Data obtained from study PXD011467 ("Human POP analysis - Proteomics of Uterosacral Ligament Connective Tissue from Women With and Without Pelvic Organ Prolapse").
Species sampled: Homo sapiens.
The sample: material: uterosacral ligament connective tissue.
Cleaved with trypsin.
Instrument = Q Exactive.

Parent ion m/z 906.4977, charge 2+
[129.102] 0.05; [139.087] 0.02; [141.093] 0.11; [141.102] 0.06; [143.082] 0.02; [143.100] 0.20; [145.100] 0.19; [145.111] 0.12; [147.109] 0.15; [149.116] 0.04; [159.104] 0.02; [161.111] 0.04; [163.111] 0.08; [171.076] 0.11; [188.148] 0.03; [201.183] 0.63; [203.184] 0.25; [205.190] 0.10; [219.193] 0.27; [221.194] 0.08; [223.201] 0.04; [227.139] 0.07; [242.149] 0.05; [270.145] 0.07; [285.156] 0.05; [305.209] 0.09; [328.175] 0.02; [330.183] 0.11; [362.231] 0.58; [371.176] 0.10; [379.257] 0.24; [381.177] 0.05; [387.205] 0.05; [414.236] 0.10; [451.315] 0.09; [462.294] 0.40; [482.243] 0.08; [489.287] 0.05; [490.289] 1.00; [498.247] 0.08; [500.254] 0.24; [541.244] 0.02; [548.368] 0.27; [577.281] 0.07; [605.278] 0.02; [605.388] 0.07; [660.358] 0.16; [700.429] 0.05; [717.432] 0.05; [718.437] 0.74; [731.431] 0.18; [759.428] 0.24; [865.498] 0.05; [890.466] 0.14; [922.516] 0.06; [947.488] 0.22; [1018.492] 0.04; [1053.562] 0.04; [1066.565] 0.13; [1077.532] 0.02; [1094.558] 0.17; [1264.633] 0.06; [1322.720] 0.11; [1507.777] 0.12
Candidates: {"(itraq8)-GQP(ox)GVMGFP(ox)GPK(itraq8)": "likely, 75%"}
Measured neutral mass: 1810.981 Da
Fragment ions:
[129.102] 0.05 = unknown; [139.087] 0.02 = unknown; [141.093] 0.11 = unknown; [141.102] 0.06 = unknown; [143.082] 0.02 = internal P(ox)G-CO; [143.100] 0.20 = unknown; [145.100] 0.19 = unknown; [145.111] 0.12 = unknown; [147.109] 0.15 = unknown; [149.116] 0.04 = unknown; [159.104] 0.02 = unknown; [161.111] 0.04 = unknown; [163.111] 0.08 = unknown; [171.076] 0.11 = internal P(ox)G; [188.148] 0.03 = unknown; [201.183] 0.63 = unknown; [203.184] 0.25 = unknown; [205.190] 0.10 = unknown; [219.193] 0.27 = unknown; [221.194] 0.08 = unknown; [223.201] 0.04 = unknown; [227.139] 0.07 = unknown; [242.149] 0.05 = unknown; [270.145] 0.07 = internal P(ox)GV; [285.156] 0.05 = unknown; [305.209] 0.09 = tag ion; [328.175] 0.02 = unknown; [330.183] 0.11 = unknown; [362.231] 0.58 = b1; [371.176] 0.10 = unknown; [379.257] 0.24 = unknown; [381.177] 0.05 = unknown; [387.205] 0.05 = unknown; [414.236] 0.10 = unknown; [451.315] 0.09 = y1; [462.294] 0.40 = a2; [482.243] 0.08 = unknown; [489.287] 0.05 = unknown; [490.289] 1.00 = b2; [498.247] 0.08 = unknown; [500.254] 0.24 = unknown; [541.244] 0.02 = unknown; [548.368] 0.27 = y2; [577.281] 0.07 = unknown; [605.278] 0.02 = unknown; [605.388] 0.07 = y3; [660.358] 0.16 = b4; [700.429] 0.05 = y4-H2O; [717.432] 0.05 = unknown; [718.437] 0.74 = y4; [731.431] 0.18 = a5; [759.428] 0.24 = b5; [865.498] 0.05 = y5; [890.466] 0.14 = b6; [922.516] 0.06 = y6; [947.488] 0.22 = b7; [1018.492] 0.04 = unknown; [1053.562] 0.04 = y7; [1066.565] 0.13 = a8; [1077.532] 0.02 = b8-NH3; [1094.558] 0.17 = b8; [1264.633] 0.06 = b10; [1322.720] 0.11 = unknown; [1507.777] 0.12 = unknown